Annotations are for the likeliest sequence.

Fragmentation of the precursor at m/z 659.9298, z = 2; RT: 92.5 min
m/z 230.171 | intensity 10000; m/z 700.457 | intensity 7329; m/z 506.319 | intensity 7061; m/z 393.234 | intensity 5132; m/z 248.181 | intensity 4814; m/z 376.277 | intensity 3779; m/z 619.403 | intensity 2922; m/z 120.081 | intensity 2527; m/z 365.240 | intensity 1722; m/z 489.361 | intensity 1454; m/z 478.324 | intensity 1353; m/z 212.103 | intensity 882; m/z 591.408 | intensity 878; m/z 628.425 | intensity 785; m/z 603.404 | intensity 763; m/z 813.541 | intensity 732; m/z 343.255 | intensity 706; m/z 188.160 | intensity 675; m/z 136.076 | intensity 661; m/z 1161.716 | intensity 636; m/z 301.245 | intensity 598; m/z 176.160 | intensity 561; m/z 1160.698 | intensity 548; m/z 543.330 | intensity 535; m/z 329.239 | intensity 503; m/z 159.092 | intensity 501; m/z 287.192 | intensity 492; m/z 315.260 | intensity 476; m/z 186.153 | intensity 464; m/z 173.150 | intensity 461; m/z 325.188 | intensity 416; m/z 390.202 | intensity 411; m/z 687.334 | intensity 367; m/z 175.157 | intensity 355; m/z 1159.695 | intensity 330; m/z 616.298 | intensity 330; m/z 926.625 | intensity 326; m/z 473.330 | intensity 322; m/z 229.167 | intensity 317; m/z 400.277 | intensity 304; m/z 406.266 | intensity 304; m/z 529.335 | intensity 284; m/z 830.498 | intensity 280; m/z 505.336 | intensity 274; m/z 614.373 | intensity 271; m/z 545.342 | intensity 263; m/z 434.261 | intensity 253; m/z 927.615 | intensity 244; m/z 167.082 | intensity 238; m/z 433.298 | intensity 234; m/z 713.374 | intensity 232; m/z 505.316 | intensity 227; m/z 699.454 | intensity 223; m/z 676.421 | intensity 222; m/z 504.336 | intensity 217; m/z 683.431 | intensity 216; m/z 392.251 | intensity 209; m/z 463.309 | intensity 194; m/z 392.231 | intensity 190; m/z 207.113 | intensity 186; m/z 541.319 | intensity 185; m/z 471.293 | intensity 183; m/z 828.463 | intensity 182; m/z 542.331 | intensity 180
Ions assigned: imm Y 136.076, PN internal 212.103, tag ion 230.171, IPN internal 325.188, a1 365.240, y1 376.277, b1 393.234, a2 478.324, y2 489.361, b2 506.319, a3 591.408, y3 603.404, b3 619.403, y4-NH3 683.431, y4 700.457, y5 813.541, b5 830.498, y6 926.625
Assignment: [+229.1629]-YLIPNIK[+229.1629] (very strong)
Elemental formula: C58[13C]8H109N11[15N]2O14; Monoisotopic mass: 1317.8426 Da; Error: +1.9 ppm; Cleavages seen: 6 of 6; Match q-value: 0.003; Protein: DmX-like protein 2 (Dmxl2, Q8BPN8); Organism: Mus musculus; Observed mass: 1317.845 Da; Order taken from the database: none

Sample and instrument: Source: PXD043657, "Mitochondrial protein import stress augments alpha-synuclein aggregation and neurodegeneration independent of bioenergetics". Material from Mus musculus was analysed. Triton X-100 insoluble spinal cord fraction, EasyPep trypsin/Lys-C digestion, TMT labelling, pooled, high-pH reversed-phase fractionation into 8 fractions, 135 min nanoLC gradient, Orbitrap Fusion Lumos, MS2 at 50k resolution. Conditions of this sample: material: spinal cord, Triton X-100 insoluble fraction; extract: 0.5% Triton X-100 insoluble fraction. The proteins were cleaved with trypsin. The instrument in this experiment was Orbitrap Fusion Lumos.